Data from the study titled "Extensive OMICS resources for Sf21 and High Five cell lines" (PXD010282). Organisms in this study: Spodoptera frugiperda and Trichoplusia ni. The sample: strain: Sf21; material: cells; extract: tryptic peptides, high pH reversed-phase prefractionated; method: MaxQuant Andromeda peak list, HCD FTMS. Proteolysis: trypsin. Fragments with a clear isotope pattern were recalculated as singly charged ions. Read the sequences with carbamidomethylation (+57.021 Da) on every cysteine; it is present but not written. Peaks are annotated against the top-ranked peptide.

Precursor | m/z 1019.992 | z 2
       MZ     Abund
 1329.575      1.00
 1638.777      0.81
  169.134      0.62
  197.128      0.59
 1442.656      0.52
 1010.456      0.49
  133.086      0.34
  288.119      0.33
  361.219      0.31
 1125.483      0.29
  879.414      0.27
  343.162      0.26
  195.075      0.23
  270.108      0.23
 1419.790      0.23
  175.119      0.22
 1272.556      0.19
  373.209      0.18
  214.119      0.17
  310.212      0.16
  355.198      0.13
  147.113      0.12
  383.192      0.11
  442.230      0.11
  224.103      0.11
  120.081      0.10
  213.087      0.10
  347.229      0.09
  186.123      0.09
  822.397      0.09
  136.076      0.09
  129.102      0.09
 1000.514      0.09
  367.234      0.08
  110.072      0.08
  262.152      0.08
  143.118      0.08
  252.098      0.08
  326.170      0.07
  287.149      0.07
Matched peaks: {"175.119": "y1 +R", "262.152": "y2 +S", "361.219": "y3 +V", "822.397": "y8", "879.414": "y9 +G", "1010.456": "y10 +M", "1125.483": "y11 +D", "1272.556": "y12 +F", "1329.575": "y13 +G", "1442.656": "y14 +I", "1638.777": "y16 +PV", "288.119": "b3 +ETG", "213.087": "b2-H2O", "270.108": "b3-H2O", "383.192": "b4-H2O", "169.134": "int PV-CO", "197.128": "int PV", "310.212": "int LPV", "367.234": "int GLPV", "120.081": "F immonium"}
Best hit: ETGLPVIGFDMGGTSTDVSR
Est. probability: 0.99
PTMs: none
Formula: C86H139N23O32S
Calculated mass: 2037.9677 Da
Bond coverage: 12 of 19